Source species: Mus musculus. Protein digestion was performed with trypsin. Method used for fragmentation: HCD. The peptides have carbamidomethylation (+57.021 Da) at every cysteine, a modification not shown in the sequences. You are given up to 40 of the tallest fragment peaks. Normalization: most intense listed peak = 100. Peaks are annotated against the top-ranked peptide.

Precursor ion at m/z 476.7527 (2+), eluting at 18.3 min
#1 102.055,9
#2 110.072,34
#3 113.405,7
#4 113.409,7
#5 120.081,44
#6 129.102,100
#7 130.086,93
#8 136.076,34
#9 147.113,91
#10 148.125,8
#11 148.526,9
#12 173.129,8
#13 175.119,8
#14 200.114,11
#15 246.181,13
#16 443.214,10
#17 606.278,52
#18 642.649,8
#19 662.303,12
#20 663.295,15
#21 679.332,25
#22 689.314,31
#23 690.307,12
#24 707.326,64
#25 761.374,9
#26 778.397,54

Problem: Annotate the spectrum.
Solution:
147.113,y(1)
246.181,y(2)
200.114,b(1)
443.214,b(3)
606.278,b(4)
707.326,b(5)
129.102,y(1)-H2O
130.086,y(1)-NH3
689.314,b(5)-H2O
679.332,a(5)
136.076,imm. Y

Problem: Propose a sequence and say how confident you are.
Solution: [Carbamyl]-RWGYTVK (0.90)

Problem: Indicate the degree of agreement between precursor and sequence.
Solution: The error is -1.9 ppm relative to the theoretical m/z of 476.7536.